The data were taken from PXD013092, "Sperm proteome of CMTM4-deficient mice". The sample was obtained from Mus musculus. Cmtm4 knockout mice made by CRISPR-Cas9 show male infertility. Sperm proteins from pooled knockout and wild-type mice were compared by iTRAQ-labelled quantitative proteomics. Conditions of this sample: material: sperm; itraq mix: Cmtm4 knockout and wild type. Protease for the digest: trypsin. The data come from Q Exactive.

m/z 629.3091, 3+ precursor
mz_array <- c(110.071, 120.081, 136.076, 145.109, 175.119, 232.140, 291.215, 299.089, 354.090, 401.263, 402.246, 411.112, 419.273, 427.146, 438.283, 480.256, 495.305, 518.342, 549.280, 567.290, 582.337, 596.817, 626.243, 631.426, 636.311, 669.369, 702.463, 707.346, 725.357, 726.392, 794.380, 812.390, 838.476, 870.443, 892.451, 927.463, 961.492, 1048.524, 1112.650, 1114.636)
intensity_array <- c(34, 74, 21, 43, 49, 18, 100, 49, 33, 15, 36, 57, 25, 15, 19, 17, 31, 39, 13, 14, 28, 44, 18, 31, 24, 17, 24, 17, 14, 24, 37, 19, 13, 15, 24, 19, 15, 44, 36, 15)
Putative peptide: [iTRAQ4plex]-STFSSASFGGSGSSGFK[iTRAQ4plex], very high
Modifications: an iTRAQ 4-plex tag on the N-terminus and an iTRAQ 4-plex tag on K17 | Theoretical neutral mass: 1884.9097 Da | Cleavages seen: 13 of 16 | Protein: DnaJ homolog subfamily B member 8 (Dnajb8, Q9QYI7) | Residues: 160-176 | Taxon: Mus musculus | Measured neutral mass: 1884.905 Da | Residues the ladder does not order: T2-F3, S5-A6, G10-S11
Annotated peaks: 291.215: y1 | 438.283: y2 | 495.305: y3 | 582.337: y4 | 669.369: y5 | 726.392: y6 | 870.443: y8 | 927.463: y9 | 232.140: b1 | 480.256: b3 | 567.290: b4 | 725.357: b6 | 812.390: b7 | 549.280: b4-H2O | 636.311: b5-H2O | 707.346: b6-H2O | 794.380: b7-H2O | 120.081: imm F | 145.109: tag ion